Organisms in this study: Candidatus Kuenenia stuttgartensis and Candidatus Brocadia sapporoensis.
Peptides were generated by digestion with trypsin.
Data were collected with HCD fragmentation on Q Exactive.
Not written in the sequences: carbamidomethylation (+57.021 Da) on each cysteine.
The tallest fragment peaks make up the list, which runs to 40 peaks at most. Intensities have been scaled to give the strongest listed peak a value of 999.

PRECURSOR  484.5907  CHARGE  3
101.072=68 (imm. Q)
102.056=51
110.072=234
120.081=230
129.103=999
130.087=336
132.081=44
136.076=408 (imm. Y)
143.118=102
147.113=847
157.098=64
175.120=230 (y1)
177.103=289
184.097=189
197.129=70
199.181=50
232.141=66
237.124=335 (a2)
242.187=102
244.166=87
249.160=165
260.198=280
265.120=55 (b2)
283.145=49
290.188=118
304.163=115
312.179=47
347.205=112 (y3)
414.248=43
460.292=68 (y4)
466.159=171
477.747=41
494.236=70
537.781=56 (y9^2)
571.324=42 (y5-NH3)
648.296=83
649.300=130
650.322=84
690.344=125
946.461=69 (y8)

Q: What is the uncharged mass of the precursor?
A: First m/z − 1.00728, then × 3: 1450.750 Da.

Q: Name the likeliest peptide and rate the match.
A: TYIKDQDQIATR (confidence 99%)

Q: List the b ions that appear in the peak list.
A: b2.

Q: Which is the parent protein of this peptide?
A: Nitrogen regulatory protein P-II-like protein (nrp_4, A0A2C9CKK6, Kuenenia stuttgartiensis), residues 30 to 41.

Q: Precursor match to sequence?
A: By calculation the m/z is 484.5878, which means an error of +6.0 ppm.